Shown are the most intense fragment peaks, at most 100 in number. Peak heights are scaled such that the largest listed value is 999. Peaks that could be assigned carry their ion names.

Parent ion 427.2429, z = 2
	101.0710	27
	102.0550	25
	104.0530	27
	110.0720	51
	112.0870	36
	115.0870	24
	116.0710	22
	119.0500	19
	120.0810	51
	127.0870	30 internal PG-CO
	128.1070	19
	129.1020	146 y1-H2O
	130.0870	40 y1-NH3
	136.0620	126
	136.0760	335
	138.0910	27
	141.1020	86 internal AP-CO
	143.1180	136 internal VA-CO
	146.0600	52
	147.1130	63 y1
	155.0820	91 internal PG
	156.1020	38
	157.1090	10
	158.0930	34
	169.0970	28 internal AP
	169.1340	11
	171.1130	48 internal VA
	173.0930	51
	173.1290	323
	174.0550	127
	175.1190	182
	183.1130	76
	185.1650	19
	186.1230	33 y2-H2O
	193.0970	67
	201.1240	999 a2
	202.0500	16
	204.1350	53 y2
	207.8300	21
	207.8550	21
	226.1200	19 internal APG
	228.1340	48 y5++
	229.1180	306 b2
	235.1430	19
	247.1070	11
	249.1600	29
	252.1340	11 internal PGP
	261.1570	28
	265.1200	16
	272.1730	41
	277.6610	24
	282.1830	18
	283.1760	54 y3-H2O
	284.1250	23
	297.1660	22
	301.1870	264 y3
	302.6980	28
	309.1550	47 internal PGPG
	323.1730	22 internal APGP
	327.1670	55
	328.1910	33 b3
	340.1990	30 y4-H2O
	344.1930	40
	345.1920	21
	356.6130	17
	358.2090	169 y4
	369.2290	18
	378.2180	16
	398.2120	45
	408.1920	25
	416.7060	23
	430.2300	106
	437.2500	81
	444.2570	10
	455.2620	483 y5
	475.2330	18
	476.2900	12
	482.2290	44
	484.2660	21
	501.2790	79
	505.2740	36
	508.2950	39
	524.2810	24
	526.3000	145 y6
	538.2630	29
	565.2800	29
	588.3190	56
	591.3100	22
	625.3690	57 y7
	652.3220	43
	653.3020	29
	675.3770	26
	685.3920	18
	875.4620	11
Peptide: DLVAPGPGK
How sure: near certain, 99%
Molecular formula: C38H64N10O12; Theoretical neutral mass: 852.4705 Da; Matched intensity: 53%; Backbone bonds with an ion: 7 of 8; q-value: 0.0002; Source protein: Isocitrate dehydrogenase [NADP] (tca-5, V5ILI1); Taxon: Neurospora crassa; Observed mass: 852.471 Da; Residues whose order the peaks leave open: D1-L2

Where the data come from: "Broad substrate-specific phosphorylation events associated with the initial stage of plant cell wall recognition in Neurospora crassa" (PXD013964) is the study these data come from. The origin of the sample is Neurospora crassa. Recorded for this sample: strain: FGSC 2489; genotype: wild type; medium: Vogel's salts, pre-grown on 2% sucrose; treatment: glucomannodextrins; dose: 2 mM; time: 2 minute; extract: IMAC phosphopeptide enrichment. Proteolysis: trypsin. The instrument was Q Exactive.